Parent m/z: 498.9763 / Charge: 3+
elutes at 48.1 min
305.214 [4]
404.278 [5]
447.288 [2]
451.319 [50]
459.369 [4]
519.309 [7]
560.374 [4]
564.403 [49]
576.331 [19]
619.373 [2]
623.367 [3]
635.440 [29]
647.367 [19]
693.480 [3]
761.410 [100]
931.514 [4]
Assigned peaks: [(451.319, "y1"), (564.403, "y2"), (635.440, "y3"), (404.278, "b1"), (519.309, "b2"), (576.331, "b3"), (647.367, "b4"), (761.410, "b5"), (931.514, "b7"), (619.373, "a4"), (305.214, "intact tag")]
Proposed sequence: [TMTpro]-VDGANVALK[TMTpro]
Conf.: high, 99%
Modified residues: a TMTpro tag on the N-terminus and a TMTpro tag on K9
Chemical formula: C54[13C]14H117N13[15N]4O19
Monoisotopic mass: 1493.9063 Da
Share of listed intensity explained: 95%
Cleavages seen: 8 of 8
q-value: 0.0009
Taxon: Homo sapiens
Measured neutral mass: 1493.907 Da
Stretches of unproven order: none

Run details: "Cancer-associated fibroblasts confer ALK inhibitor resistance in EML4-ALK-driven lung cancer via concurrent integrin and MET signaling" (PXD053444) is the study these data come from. The sample was prepared from Homo sapiens. Recorded for this sample: run type: fraction series; extract: whole proteome (no phospho-enrichment); tmt channels: vehicle (DMSO) or ALK inhibitor (AL1), monoculture or coculture with fibroblasts, 4 replicates each; fraction: 16. Digestion enzyme: trypsin. Acquisition was done on Q Exactive.